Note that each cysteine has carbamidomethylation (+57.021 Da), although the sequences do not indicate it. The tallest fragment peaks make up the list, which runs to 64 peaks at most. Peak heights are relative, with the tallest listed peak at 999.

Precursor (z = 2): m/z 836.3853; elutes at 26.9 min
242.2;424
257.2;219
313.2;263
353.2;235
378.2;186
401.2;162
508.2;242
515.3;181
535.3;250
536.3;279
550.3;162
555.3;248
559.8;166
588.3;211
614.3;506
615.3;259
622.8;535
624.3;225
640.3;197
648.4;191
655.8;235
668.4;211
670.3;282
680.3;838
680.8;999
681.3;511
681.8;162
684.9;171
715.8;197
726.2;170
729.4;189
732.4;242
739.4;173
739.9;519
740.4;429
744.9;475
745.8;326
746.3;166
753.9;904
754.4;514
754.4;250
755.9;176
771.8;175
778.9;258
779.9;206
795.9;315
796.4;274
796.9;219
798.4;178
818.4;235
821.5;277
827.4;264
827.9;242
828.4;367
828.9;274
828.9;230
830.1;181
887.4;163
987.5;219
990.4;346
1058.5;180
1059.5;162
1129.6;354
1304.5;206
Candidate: LQKPSQGM(ox)TAADDFF
ID confidence: 0.99
Mods: oxidation on M8
Theoretical neutral mass: 1670.7610 Da
Intensity explained: 32%
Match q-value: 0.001
Source protein: Dihydropyrimidinase-related protein 1 (CRMP1, Q14194)
Position in protein: 76-90
Precursor neutral mass: 1670.756 Da
Order not fixed by the main ion series: L1-Q2, K3-Q6, M8-T9
Peak labels:
  753.9 b14++
  680.3 b13++
  622.8 b12++
  614.3 y5+
  242.2 b2+
  1129.6 b11+
  990.4 y9+
  536.3 b5-H2O+
  827.4 precursor-H2O++
  313.2 y2+
  615.3 y5+ isotope
  353.2 b3-NH3+
  987.5 b9+
  715.8 y13++
  1058.5 b10+
  739.4 b7+

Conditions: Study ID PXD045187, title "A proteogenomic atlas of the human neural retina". This one is from Homo sapiens. Sample details: material: neural retina; clinical group: healthy (no visual impairment). Digestion: chymotrypsin. Spectra from timsTOF Pro 2. Fragment tolerance: 0.5 m/z.